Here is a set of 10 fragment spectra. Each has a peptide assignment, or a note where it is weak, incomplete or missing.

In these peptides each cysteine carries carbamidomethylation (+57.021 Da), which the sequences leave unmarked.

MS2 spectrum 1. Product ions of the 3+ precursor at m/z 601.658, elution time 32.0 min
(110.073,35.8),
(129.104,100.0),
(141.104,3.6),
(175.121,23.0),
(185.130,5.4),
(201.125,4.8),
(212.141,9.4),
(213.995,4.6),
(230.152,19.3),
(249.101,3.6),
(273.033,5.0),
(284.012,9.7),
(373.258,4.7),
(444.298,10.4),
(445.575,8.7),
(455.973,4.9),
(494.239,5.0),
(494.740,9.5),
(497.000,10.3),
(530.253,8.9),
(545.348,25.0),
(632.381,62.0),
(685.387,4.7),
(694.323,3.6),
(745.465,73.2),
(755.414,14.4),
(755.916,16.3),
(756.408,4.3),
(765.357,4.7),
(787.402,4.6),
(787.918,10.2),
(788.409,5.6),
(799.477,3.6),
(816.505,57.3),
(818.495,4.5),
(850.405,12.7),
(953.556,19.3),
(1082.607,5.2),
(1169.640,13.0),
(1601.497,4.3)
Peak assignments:
y1 175.121
y3 373.258
y4 444.298
y5 545.348
y6 632.381
y7 745.465
y8 816.505
y9 953.556
y10 1082.607
y11 1169.640
y13²⁺ 685.387
y15²⁺ 787.402
b2 230.152
b8 850.405
b9²⁺ 494.239
y8-NH3 799.477
y15-CH4SO²⁺ 755.414
b2-H2O 212.141
int(AL) 185.130
int(SL) 201.125
imm. H 110.073
y15-CH4SO²⁺+i 755.916
Suggested sequence: TKGM[Oxidation]SLSEHALSTAVVR (98%)
Chemical formula: C75H131N23O26S | Protein: DNA polymerase lambda (POLL, Q9UGP5) | Observed mass: 1801.952 Da | Order not fixed by the main ion series: T1-K2, G3-M4, S5-L6

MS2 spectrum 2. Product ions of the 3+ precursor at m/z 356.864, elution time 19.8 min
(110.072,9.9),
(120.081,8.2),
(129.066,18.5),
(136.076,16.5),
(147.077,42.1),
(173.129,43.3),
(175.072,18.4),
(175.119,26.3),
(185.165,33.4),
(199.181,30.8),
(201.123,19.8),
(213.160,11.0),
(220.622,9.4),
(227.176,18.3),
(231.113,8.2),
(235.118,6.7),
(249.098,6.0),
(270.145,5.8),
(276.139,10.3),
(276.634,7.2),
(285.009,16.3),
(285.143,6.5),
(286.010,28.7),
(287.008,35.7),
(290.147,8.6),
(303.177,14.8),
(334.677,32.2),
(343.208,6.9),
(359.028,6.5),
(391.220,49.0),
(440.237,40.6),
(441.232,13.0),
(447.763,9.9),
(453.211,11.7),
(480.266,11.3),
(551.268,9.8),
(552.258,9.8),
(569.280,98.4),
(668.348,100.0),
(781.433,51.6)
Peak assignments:
y1 175.119
y2 303.177
y3 440.237
y3²⁺ 220.622
y4 569.280
y4²⁺ 285.143
y5 668.348
y5²⁺ 334.677
y6 781.433
y6²⁺ 391.220
y7²⁺ 447.763
b2 175.072
y4-H2O 551.268
y4-NH3 552.258
b3-H2O 270.145
a2 147.077
int(SI-CO) 173.129
int(LV-CO) 185.165
int(IL-CO) 199.181
int(SI) 201.123
int(LV) 213.160
int(IL) 227.176
imm. H 110.072
Suggested sequence: SSILVQ[Deamidated]HQR (99%)
Chemical formula: C45H77N15O15 | Protein: Zinc finger protein 24 (ZNF24, P17028) | Observed mass: 1067.570 Da | Order not fixed by the main ion series: none

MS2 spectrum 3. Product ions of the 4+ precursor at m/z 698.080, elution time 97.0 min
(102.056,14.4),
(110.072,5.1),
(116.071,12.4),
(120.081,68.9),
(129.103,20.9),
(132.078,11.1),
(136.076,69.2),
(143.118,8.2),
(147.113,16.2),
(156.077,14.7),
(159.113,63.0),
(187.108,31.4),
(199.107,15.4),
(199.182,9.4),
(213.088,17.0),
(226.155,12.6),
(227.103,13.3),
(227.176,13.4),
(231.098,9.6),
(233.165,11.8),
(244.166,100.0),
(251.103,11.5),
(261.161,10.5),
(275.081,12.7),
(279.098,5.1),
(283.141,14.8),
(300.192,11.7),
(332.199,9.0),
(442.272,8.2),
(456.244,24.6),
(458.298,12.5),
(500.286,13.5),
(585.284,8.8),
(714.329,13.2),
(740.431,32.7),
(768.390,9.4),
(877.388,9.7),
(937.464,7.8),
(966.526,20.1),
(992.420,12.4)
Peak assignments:
y1 147.113
y2 244.166
y4 456.244
y5 585.284
y6 714.329
y7 877.388
y8 992.420
b2 187.108
b3 300.192
y1-H2O 129.103
y2-H2O 226.155
b5-H2O 500.286
a2 159.113
int(EP-CO) 199.107
int(PD) 213.088
int(EP) 227.103
int(LF-CO) 233.165
int(SY) 251.103
int(LF) 261.161
int(NC) 275.081
int(YD) 279.098
int(LFA) 332.199
imm. E 102.056
imm. F 120.081
imm. Y 136.076
Suggested sequence: SVLFAVASALVNCTNSYDYEEPDPK (90%)
Chemical formula: C123H185N29O43S | Protein: Protein unc-45 homolog A (UNC45A, Q9H3U1) | Observed mass: 2788.291 Da | Order not fixed by the main ion series: S1-V2, F4-Y17, P22-D23

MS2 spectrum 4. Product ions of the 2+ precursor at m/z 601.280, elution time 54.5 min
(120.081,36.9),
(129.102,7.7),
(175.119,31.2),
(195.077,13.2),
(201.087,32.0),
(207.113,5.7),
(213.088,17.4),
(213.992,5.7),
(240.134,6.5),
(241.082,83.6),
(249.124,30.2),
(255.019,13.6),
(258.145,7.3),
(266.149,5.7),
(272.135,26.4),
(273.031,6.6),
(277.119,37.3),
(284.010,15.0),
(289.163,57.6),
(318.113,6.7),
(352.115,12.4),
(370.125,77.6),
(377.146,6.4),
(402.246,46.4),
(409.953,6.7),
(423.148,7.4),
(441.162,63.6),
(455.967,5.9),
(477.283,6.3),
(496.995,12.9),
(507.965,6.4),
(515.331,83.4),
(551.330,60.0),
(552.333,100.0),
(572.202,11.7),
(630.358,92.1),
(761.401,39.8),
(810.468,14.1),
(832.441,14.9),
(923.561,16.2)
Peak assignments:
y1 175.119
y2 289.163
y3 402.246
y4 515.331
y5 630.358
y6 761.401
y7 832.441
b2 241.082
b3 370.125
b4 441.162
b5 572.202
y2-NH3 272.135
b3-H2O 352.115
b4-H2O 423.148
a2 213.088
int(EA) 201.087
int(AMD) 318.113
Suggested sequence: [Gln->pyro-Glu]-QEEAMDLINR (99%)
Chemical formula: C49H80N14O19S | Protein: PABIR family member 1 (PABIR3, Q6P4D5) | Observed mass: 1200.545 Da | Order not fixed by the main ion series: Q1-E2

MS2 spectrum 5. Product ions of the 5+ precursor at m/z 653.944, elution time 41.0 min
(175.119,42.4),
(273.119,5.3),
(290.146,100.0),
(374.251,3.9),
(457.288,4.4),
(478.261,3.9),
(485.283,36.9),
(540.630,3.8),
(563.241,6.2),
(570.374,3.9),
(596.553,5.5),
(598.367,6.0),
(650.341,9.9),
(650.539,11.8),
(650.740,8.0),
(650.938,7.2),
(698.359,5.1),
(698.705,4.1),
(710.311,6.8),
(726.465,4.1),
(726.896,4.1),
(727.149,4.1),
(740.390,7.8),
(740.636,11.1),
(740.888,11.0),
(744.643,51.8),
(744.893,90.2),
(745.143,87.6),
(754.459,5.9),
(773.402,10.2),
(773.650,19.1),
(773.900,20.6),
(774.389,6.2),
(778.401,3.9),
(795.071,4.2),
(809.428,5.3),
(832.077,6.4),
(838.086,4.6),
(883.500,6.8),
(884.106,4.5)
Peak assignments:
y1 175.119
y2 290.146
y5 563.241
y6 710.311
b4 485.283
b5 598.367
b7 754.459
b8 883.500
y2-NH3 273.119
a4 457.288
a5 570.374
a7 726.465
precursor-NH3⁵⁺ 650.341
precursor-NH3⁵⁺+i 650.539
precursor-NH3⁵⁺+2i 650.740
precursor-NH3⁵⁺+3i 650.938
Suggested sequence: RLSQIGVENTEENRRLYRQVLFSADDR via the M+1 peak (90%)
Chemical formula: C138H226N46O46 | Protein: Fructose-bisphosphate aldolase C (ALDOC, P09972) | Observed mass: 3264.684 Da (M+1 peak) | Order not fixed by the main ion series: R1-Q4, G6-V7, N9-L21, S23-D25

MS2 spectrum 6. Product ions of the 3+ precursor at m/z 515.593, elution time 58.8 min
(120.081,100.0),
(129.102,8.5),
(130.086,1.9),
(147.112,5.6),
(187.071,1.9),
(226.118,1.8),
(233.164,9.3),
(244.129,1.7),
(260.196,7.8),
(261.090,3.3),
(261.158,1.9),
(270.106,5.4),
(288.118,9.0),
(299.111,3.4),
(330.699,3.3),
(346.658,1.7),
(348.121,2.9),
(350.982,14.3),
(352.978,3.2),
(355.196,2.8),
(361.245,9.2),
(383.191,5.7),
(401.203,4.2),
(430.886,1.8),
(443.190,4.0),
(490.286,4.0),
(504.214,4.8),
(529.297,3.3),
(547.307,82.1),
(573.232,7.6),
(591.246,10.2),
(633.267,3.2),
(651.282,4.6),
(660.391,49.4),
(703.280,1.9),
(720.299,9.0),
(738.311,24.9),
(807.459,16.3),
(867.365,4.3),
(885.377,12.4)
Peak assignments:
y1 147.112
y2 260.196
y3 361.245
y4 490.286
y5 547.307
y6 660.391
y6²⁺ 330.699
y7 807.459
b2 244.129
b4 504.214
b5 591.246
b6 738.311
b7 885.377
b7²⁺ 443.190
y1-H2O 129.102
y1-NH3 130.086
y5-H2O 529.297
b2-H2O 226.118
b5-H2O 573.232
b6-H2O 720.299
b7-H2O 867.365
int(GE) 187.071
int(FL-CO) 233.164
int(ME) 261.090
int(FL) 261.158
int(GET-H2O) 270.106
int(GET) 288.118
int(MES) 348.121
int(LGET) 401.203
imm. F 120.081
Suggested sequence: DKMESFFLGETLK (99%)
Chemical formula: C70H109N15O22S | Protein: Endoplasmic reticulum mannosyl-oligosaccharide 1,2-alpha-mannosidase (MAN1B1, Q9UKM7) | Observed mass: 1543.757 Da | Order not fixed by the main ion series: D1-K2, M3-E4

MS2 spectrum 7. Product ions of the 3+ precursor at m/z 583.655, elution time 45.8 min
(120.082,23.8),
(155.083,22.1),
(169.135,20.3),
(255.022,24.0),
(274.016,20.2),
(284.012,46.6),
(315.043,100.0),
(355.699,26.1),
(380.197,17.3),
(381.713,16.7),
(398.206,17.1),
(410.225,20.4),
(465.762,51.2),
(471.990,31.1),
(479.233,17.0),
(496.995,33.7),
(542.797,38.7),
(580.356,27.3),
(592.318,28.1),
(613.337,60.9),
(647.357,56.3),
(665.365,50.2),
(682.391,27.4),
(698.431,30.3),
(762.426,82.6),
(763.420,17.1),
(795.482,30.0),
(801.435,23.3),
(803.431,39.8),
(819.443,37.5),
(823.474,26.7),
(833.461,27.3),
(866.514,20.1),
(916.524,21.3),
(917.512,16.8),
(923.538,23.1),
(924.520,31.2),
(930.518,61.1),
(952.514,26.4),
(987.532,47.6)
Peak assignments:
y4 479.233
y5 592.318
y7²⁺ 381.713
y8 833.461
y9 930.518
y9²⁺ 465.762
y11²⁺ 542.797
b5 398.206
b8 665.365
b9 762.426
b10 819.443
b12 987.532
y9-CH4SO 866.514
y10-CH4SO 923.538
b5-H2O 380.197
b8-H2O 647.357
b10-H2O 801.435
a2 169.135
int(GP) 155.083
Suggested sequence: PVGSGPLGPGPAGLLM[Oxidation]GQK (90%)
Chemical formula: C77H129N21O23S | Protein: Krueppel-like factor 15 (KLF15, Q9UIH9) | Observed mass: 1747.943 Da | Order not fixed by the main ion series: P1-G5, P6-G8, G13-L14, M16-K19

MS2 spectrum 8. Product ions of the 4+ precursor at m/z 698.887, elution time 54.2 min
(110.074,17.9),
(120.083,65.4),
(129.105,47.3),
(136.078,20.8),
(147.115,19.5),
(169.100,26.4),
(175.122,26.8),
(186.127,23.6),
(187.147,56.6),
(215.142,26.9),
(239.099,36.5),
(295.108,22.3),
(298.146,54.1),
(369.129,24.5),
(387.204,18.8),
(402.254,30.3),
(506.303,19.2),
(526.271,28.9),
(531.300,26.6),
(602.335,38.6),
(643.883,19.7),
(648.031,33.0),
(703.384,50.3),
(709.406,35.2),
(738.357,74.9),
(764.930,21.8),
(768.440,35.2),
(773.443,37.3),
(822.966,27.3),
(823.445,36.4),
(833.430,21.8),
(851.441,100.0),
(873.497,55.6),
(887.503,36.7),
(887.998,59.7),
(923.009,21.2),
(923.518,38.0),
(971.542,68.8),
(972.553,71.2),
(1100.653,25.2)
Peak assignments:
y1 175.122
y13²⁺ 773.443
y14²⁺ 822.966
y15²⁺ 887.503
y16²⁺ 923.009
y17²⁺ 971.542
y17³⁺ 648.031
b5 526.271
b8 851.441
y13-NH3²⁺ 764.930
b8-H2O 833.430
imm. H 110.074
y15²⁺+i 887.998
y16²⁺+i 923.518
Suggested sequence: ISHTSPDIPAEVQ[Deamidated]TALKEHLIKHAR (90%)
Chemical formula: C123H202N36O38 | Protein: Synaptotagmin-10 (SYT10, Q6XYQ8) | Observed mass: 2791.519 Da | Order not fixed by the main ion series: I1-S5, P6-I8, Q13-A24

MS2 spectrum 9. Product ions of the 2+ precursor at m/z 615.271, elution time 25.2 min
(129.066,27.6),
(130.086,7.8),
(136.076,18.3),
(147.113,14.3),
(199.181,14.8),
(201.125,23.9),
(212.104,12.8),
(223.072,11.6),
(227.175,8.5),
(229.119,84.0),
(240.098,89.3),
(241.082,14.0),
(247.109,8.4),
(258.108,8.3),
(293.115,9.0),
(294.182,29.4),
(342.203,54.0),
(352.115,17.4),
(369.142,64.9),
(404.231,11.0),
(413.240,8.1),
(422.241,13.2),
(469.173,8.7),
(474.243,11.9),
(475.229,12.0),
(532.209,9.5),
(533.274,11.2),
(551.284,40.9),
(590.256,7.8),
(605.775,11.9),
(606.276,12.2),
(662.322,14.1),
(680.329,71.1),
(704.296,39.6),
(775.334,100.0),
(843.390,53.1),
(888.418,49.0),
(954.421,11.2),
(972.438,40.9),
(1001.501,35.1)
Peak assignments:
y1 147.113
y2 294.182
y3 422.241
y4 551.284
y5 680.329
y6 843.390
y7 972.438
b2 258.108
y1-NH3 130.086
y3-H2O 404.231
y4-H2O 533.274
y5-H2O 662.322
y7-H2O 954.421
b2-H2O 240.098
b2-NH3 241.082
b3-H2O 369.142
b4-H2O 532.209
int(EY) 293.115
imm. Y 136.076
Suggested sequence: Q[Deamidated]QEYEEQFK (85%) / QQ[Deamidated]EYEEQFK (15%)
The fragments leave the site open.
Chemical formula: C54H76N12O21 | Protein: PSME3-interacting protein (PSME3IP1, Q9GZU8) | Observed mass: 1228.527 Da | Order not fixed by the main ion series: Q1-Q2

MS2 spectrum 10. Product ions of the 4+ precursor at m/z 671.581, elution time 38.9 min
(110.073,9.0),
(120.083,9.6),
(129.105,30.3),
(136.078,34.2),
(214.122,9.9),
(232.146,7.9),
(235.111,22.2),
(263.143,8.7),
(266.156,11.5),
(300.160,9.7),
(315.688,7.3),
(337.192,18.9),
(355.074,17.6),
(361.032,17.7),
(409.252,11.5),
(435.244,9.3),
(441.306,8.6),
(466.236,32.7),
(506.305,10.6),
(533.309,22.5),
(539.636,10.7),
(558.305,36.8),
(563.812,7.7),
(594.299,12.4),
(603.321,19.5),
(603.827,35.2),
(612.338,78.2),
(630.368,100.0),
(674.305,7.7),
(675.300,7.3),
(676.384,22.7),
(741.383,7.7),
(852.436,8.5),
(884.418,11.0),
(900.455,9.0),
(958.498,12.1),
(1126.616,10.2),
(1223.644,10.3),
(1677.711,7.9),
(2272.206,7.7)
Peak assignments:
y2 232.146
y5 533.309
y6 630.368
y6²⁺ 315.688
y9 958.498
y11 1126.616
y12 1223.644
y17²⁺ 900.455
y6-H2O 612.338
y7-NH3 741.383
y12-H2O²⁺ 603.321
int(PPAA) 337.192
int(PPAAE) 466.236
imm. H 110.073
imm. Y 136.078
Suggested sequence: QMHVSSVDYGNELPPAAEQPTSIGR (60%)
Observed mass: 2682.295 Da

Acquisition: This sample is of Homo sapiens origin. The peptides come from proteins digested with trypsin. Dissociation method: HCD.